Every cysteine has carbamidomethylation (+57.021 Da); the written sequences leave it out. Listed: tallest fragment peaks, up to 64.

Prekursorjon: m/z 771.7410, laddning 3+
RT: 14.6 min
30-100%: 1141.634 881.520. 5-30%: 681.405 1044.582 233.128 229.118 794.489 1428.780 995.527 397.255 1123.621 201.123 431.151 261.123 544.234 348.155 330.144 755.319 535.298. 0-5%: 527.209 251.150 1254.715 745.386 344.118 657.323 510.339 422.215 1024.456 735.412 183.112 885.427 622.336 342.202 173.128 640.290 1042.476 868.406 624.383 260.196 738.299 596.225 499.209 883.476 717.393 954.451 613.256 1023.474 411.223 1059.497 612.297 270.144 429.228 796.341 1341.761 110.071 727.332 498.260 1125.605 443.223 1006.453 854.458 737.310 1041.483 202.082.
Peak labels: y2 +LK at 260.196, y3 +H at 397.255, y4 +L at 510.339, y5 +N at 624.383, y6 +G at 681.405, y7 +L at 794.489, y8 +S at 881.520, y9 +Y at 1044.582, y10 +P at 1141.634, y11 +L at 1254.715, y12 +S at 1341.761, y13 +S at 1428.780, b2 +LD at 229.118, b3 +L at 342.202, b4 +S at 429.228, b6 +NN at 657.323, b8 +DI at 885.427, b10 +SS at 1059.497, y10-H2O at 1123.621, b4-H2O at 411.223, b6-NH3 at 640.290, b7-NH3 at 755.319, b8-NH3 at 868.406, b9-H2O at 954.451, b10-H2O at 1041.483, b10-NH3 at 1042.476, a2 at 201.123, internal SN at 202.082, internal PY-CO at 233.128, internal LH at 251.150, internal PY at 261.123, internal PYS-H2O at 330.144, internal NND at 344.118, internal PYS at 348.155, internal GNLH at 422.215, internal SNND at 431.151, immonium H at 110.071
Peptide call: LDLSNNDISSLPYSLGNLHLK
Chance of being right: 99%
Mods: none; Molecular formula: C102H165N27O34; Calculated monoisotopic mass: 2312.2012 Da; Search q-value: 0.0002; Order not fixed by the main ion series: L1-D2, D7-I8, L20-K21

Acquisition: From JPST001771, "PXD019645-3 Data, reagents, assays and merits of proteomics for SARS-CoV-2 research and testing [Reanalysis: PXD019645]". Proteins were digested with trypsin. Measured on Orbitrap Fusion Lumos.